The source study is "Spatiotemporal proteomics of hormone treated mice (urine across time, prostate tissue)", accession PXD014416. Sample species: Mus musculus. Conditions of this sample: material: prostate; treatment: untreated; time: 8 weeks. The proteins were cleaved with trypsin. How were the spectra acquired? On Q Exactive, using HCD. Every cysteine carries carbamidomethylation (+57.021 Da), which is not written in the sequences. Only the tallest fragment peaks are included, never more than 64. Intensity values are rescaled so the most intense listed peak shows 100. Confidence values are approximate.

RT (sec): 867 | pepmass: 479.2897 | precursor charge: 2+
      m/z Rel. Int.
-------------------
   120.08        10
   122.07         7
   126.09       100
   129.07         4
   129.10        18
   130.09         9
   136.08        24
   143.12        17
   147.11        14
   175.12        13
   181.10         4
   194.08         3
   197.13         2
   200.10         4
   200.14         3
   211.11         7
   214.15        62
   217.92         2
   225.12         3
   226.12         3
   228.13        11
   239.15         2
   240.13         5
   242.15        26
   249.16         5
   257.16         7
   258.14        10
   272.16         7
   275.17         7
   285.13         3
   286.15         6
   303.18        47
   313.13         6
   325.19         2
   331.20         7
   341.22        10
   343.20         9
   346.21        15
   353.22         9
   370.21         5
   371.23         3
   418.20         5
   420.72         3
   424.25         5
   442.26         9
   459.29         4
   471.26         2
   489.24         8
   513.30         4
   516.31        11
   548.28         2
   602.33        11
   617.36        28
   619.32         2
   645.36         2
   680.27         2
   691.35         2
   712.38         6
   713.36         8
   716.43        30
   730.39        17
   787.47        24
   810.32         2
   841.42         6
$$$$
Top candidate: KIAQ[Deamidated]AQGLK
Chance of being right: 0.40
Next best: QIKELQAK 0.10
Observed mass: 956.565 Da
Peak labels under the best match: 129.10 y1-H2O, 130.09 y1-NH3, 147.11 y1, 257.16 b5²⁺, 424.25 b4-H2O, 442.26 b4, 513.30 b5, 516.31 y5, 645.36 y6